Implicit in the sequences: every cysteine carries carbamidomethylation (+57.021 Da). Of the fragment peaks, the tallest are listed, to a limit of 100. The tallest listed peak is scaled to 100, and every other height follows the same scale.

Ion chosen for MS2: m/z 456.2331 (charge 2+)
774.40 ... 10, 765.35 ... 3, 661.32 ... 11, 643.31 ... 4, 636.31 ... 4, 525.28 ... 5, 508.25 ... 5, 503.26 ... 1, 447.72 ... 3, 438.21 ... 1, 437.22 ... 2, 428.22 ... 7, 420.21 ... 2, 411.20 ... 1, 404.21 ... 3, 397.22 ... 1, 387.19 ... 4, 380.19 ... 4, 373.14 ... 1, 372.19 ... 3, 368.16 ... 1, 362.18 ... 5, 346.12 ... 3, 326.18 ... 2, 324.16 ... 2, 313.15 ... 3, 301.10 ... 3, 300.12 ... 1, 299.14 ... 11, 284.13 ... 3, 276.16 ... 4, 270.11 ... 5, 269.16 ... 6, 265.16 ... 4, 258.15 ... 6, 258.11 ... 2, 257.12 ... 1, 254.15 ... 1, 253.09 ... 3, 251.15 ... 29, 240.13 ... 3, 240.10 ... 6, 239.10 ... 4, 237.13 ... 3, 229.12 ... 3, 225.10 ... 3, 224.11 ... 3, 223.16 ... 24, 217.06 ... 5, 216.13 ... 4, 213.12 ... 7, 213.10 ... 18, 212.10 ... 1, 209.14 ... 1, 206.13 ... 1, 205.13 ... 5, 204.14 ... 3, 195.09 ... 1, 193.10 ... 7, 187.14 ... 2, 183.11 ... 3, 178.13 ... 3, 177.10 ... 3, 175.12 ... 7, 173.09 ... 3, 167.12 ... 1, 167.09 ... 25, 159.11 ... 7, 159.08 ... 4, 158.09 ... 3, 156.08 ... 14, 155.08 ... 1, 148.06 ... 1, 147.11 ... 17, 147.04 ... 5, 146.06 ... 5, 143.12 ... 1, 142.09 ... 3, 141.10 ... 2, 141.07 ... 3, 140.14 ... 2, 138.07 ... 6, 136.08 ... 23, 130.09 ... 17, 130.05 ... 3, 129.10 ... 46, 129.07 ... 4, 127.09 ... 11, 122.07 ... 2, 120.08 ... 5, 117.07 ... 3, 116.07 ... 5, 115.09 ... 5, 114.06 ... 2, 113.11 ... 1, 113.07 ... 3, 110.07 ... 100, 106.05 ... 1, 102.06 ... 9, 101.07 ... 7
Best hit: HLEQQEK (0.99)
Mods: none
Calculated mass: 910.4508 Da
Precursor error: +0.9 ppm
Explained intensity: 49%
Cleavages seen: 6 of 6
Species: Homo sapiens
Stretches of unproven order: none
Fragment matches: 101.07 Q immonium; 102.06 E immonium; 110.07 H immonium; 129.10 y(1)-H2O; 130.09 y(1)-NH3; 147.11 y(1); 223.16 a(2); 251.15 b(2); 258.15 y(2)-H2O; 276.16 y(2); 362.18 b(3)-H2O; 380.19 b(3); 387.19 y(3)-NH3; 404.21 y(3); 447.72 parent-NH3^2; 508.25 b(4); 636.31 b(5); 643.31 y(5)-H2O; 661.32 y(5); 765.35 b(6); 774.40 y(6)

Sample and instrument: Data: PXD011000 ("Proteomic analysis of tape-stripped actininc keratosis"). Sample source (organism): Homo sapiens. Experimental condition: material: skin stratum corneum (tape strip); clinical group: actinic keratosis lesion. The proteins had been digested by trypsin. Instrument: Q Exactive (fragmentation by HCD).